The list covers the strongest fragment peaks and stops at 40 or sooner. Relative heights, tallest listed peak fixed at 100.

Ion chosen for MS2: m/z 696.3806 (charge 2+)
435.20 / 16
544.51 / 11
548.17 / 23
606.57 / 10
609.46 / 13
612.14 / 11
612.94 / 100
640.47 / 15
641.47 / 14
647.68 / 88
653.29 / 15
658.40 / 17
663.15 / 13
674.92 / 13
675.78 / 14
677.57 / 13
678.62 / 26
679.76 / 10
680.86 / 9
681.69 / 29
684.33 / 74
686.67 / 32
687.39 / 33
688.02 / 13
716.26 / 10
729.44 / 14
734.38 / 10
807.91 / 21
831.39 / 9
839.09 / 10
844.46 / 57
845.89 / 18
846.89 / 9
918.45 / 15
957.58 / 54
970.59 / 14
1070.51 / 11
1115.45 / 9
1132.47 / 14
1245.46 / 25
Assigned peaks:
435.20 b4
548.17 b5
609.46 y11(2+)
658.40 y6
687.39 precursor-18(2+)
716.26 b7-18
729.44 y7
734.38 b7
831.39 b8-17
844.46 y8
957.58 y9
1070.51 y10
1115.45 b11-17
1132.47 b11
Possible identities: {"SSFIIDANGNILK": "99%"}
Elemental formula: C62H102N16O20; Calculated mass: 1390.7456 Da; Share of listed intensity explained: 32%; Cleavages seen: 7 of 12; Order not shown by the fragments: N8-I11, L12-K13

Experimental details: Species in the dataset: Bathymodiolus thermophilus and Bathymodiolus azoricus. Conditions of this sample: material: gill tissue. The peptides result from digestion with trypsin. Fragment tolerance: 0.5 m/z.